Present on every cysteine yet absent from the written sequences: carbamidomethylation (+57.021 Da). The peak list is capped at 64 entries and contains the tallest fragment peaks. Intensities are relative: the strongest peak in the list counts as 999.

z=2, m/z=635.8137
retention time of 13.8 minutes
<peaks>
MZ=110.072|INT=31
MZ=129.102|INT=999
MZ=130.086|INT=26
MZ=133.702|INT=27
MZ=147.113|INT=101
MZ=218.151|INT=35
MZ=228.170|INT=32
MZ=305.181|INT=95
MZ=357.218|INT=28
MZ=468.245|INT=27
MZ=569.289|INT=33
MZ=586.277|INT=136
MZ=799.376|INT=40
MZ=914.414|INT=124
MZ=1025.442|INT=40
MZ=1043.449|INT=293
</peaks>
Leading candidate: VKEDTETYSAK
Probability correct: 0.99
Chemical formula: C54H87N13O22
Calculated mass: 1269.6089 Da
Share of listed intensity explained: 97%
Protein match: G protein-coupled receptor kinase (DPMN_067418, A0A9D3YZM2)
Protein positions: 402-412
Residues the ladder does not order: T5-E6
Peak labels: y(1)-H2O at 129.10, y(1)-NH3 at 130.09, y(1) at 147.11, y(2) at 218.15, b(2) at 228.17, y(3) at 305.18, b(3) at 357.22, y(4) at 468.25, y(5) at 569.29, y(10)++ at 586.28, y(7) at 799.38, y(8) at 914.41, y(9)-H2O at 1025.44, y(9) at 1043.45

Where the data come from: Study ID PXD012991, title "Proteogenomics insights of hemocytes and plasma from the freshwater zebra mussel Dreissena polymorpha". The sample originates from Dreissena polymorpha. Enzyme used for proteolysis: trypsin. MS instrument: Q Exactive.